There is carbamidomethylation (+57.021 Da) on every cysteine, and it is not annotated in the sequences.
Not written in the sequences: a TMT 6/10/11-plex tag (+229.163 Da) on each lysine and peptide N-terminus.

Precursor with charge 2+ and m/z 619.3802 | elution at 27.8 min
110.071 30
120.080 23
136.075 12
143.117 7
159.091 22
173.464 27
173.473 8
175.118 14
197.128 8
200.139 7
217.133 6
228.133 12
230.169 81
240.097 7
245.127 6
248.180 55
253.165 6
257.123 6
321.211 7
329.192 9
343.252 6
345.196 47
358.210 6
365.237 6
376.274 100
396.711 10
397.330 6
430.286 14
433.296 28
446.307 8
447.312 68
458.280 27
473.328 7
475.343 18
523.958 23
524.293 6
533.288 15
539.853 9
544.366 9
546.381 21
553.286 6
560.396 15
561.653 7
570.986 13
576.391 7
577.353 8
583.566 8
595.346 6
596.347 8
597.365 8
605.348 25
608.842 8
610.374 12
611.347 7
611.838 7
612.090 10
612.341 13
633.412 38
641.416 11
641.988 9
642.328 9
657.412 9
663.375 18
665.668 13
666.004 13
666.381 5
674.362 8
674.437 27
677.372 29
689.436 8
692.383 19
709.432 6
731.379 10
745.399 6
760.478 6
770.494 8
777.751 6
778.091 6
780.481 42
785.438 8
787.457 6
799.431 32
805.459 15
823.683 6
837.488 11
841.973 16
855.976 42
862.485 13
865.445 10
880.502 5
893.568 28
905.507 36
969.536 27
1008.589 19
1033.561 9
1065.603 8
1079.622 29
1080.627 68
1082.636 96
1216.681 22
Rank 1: DLFSLGK (0.99)
Molecular formula: C52[13C]8H98N10[15N]2O15 | Calculated monoisotopic mass: 1236.7484 Da | Explained intensity: 31% | Protein's organism: Chaetomium thermophilum
Peaks accounted for: 120.08 [imm. F]; 230.17 [intact tag]; 345.20 [b_1]; 376.27 [y_1]; 430.29 [a_2]; 433.30 [y_2]; 458.28 [b_2]; 546.38 [y_3]; 577.35 [a_3]; 605.35 [b_3]; 610.37 [parent-H2O²⁺]; 633.41 [y_4]; 692.38 [b_4]; 780.48 [y_5]; 787.46 [b_5-H2O]; 805.46 [b_5]; 862.49 [b_6]; 893.57 [y_6]

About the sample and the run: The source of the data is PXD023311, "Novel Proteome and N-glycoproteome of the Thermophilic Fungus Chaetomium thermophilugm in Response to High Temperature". The sample derives from Thermochaetoides thermophila. The protein sample was treated with trypsin for digestion. Fragment spectra were generated by HCD and measured on Q Exactive Plus.